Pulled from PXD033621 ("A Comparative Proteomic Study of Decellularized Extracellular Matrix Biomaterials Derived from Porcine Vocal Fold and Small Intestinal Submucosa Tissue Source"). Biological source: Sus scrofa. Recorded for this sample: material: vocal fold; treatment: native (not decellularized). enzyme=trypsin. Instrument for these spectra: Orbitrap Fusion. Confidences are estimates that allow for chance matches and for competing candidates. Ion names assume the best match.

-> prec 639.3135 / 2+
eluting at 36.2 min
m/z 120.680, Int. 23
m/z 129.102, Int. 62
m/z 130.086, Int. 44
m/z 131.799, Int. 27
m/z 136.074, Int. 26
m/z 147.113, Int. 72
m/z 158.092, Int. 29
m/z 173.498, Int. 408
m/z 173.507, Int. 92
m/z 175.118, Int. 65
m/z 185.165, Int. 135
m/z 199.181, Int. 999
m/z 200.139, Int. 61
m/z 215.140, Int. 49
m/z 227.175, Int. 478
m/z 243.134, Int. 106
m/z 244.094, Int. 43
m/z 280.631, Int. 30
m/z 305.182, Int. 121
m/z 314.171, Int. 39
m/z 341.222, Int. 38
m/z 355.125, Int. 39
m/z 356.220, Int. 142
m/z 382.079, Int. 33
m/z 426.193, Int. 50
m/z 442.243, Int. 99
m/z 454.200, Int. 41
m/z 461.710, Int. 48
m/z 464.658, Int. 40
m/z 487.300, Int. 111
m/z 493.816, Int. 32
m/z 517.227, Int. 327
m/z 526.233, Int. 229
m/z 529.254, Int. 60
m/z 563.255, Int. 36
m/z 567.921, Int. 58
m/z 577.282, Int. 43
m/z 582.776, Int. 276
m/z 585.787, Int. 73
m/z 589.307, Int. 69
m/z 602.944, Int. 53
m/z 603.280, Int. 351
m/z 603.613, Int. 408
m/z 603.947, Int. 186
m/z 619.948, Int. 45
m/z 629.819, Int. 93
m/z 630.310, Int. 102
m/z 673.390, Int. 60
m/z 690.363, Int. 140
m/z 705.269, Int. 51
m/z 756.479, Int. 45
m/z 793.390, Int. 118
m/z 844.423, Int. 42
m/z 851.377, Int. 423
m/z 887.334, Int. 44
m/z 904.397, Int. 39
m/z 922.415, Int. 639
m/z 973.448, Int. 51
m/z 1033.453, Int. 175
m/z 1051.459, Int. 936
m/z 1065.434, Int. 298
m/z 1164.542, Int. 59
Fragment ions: 147.11 = y1 | 305.18 = y3 | 442.24 = y4 | 589.31 = y5 | 690.36 = y6 | 851.38 = y7 | 426.19 = y7++ | 922.42 = y8 | 461.71 = y8++ | 1051.46 = y9 | 526.23 = y9++ | 1164.54 = y10 | 582.78 = y10++ | 227.18 = b2 | 356.22 = b3 | 973.45 = b8 | 129.10 = y1-H2O | 130.09 = y1-NH3 | 200.14 = y2-H2O | 904.40 = y8-H2O | 1033.45 = y9-H2O | 517.23 = y9-H2O++ | 199.18 = a2 | 630.31 = parent-H2O++ | 215.14 = LE-CO internal | 243.13 = LE internal | 314.17 = LEA internal
Sequence: LLEAC(+58.01)TFHSAK
Probability: 99%
Modifications: carboxymethylation on C5
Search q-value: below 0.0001
Observed mass: 1276.612 Da
Stretches of unproven order: S9-A10